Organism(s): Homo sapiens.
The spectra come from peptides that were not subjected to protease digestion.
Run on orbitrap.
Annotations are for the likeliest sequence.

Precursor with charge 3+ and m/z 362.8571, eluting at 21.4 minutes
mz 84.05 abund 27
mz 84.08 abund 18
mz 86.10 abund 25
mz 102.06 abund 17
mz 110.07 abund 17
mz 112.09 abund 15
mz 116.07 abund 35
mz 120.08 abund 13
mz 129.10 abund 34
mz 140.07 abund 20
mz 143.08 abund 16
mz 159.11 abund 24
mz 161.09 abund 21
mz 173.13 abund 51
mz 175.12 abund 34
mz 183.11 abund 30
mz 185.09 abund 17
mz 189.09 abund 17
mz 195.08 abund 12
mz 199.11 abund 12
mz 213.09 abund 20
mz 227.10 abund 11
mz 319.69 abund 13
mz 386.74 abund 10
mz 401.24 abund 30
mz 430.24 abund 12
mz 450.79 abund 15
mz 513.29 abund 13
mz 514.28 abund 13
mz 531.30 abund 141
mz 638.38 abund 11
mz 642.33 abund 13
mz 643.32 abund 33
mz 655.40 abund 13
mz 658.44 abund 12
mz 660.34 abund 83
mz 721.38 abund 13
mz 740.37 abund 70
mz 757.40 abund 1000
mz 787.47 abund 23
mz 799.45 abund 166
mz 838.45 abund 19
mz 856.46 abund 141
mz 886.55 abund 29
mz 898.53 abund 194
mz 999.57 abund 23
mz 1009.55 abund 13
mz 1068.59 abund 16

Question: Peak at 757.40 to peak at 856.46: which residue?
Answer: Observed 99.06, residue mass 99.07, matched to valine (V).

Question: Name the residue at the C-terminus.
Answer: R, arginine.

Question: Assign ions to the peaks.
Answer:
imm. E-H2O 84.05
a1 102.06
imm. R-NH3 112.09
y1 175.12
PE-CO internal 199.11
b2-H2O 213.09
PE internal 227.10
y4-H2O 513.29
y4-NH3 514.28
y4 531.30
y5-H2O 642.33
y5-NH3 643.32
y5 660.34
y6-NH3 740.37
y6 757.40
y7-H2O 838.45
y7 856.46

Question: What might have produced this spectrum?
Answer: ETVPEERAR
Reliability: 99%

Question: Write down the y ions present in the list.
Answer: y1, y4, y5, y6 and y7.

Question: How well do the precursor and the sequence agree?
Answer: Error in ppm: +2.7 (calculated m/z 362.8561).

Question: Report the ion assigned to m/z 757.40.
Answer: The peak at m/z 757.40 is assigned to y6, which represents the last 6 residues (PEERAR), charge 1+.

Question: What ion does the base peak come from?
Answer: Assignment for m/z 757.40: y6, i.e. the last 6 residues (PEERAR), charge 1+.